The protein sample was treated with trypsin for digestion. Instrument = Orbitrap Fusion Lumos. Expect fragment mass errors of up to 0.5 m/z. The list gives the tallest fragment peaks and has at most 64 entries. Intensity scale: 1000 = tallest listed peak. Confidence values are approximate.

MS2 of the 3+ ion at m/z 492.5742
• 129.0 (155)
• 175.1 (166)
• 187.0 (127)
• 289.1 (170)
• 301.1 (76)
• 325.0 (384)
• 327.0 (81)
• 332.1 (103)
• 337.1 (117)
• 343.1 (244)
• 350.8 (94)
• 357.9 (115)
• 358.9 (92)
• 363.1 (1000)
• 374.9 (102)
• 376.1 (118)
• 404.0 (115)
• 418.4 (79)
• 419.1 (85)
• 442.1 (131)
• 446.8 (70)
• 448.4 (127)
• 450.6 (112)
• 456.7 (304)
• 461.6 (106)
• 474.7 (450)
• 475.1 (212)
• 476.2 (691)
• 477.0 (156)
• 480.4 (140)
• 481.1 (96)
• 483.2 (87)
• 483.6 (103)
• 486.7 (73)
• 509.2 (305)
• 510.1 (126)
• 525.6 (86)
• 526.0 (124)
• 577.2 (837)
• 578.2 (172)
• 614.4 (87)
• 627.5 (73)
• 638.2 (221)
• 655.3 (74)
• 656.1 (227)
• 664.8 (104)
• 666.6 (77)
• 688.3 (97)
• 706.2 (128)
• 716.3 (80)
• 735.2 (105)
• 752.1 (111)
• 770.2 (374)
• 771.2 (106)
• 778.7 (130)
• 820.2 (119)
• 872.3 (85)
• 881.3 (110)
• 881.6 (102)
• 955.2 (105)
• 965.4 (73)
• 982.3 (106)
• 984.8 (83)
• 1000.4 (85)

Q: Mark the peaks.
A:
175.1  y1
363.1  y3
476.2  y4
577.2  y5
289.1  y5++
706.2  y6
820.2  y7
475.1  y8++
187.0  b2
343.1  b3
656.1  b6
770.2  b7
450.6  b8++
1000.4  b9
325.0  b3-H2O
509.2  b5-H2O
881.3  b8-H2O
486.7  p-H2O+++
477.0  y4 13C
510.1  b5-H2O 13C
578.2  y5 13C
771.2  b7 13C

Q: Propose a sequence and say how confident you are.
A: EGRPSENETLTSR
Match confidence: 0.99

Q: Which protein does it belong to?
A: Polyribonucleotide nucleotidyltransferase (pnp, Q0KCT4), residues 83 to 95.

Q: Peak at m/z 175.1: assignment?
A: m/z 175.1 is due to y1, that is, the last residue (R), charge 1+.